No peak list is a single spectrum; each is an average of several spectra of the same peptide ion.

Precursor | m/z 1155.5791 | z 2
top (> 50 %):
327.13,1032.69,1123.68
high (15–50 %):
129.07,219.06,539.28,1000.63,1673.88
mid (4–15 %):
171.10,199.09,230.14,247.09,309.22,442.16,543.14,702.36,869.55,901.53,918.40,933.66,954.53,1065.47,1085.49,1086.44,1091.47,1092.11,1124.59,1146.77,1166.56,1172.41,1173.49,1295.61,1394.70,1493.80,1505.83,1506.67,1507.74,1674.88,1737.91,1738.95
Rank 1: M(+15.99)VPTKPM(+15.99)VVETFSEYPPLGR (99%)
Mods: oxidation on M1 and oxidation on M7
Elemental formula: C104H164N24O31S2
Calculated mass: 2309.1436 Da
Matched intensity: 50%
Cleavages seen: 12 of 19
Order not fixed by the main ion series: M1-V2, P3-T4, P6-M7, S13-E14, P17-R20
Fragment assignments:
- y18^2+, 1032.69
- y3-18, 327.13
- y5, 539.28
- a2, 219.06
- y15, 1737.91
- y6, 702.36
- y16^2+, 933.66
- y11, 1295.61
- y12, 1394.70
- y15 13C, 1738.95
- y10, 1166.56
- b2-17, 230.14
- parent-18^2+, 1146.77
- b2, 247.09
- y8, 918.40
- y8-17, 901.53
- y15^2+, 869.55
- y13, 1493.80
- y9, 1065.47
- y4, 442.16

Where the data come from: Material from Zea mays was analysed. Fragmentation technique: HCD. Fragment masses are of low resolution, good to about 0.5 m/z.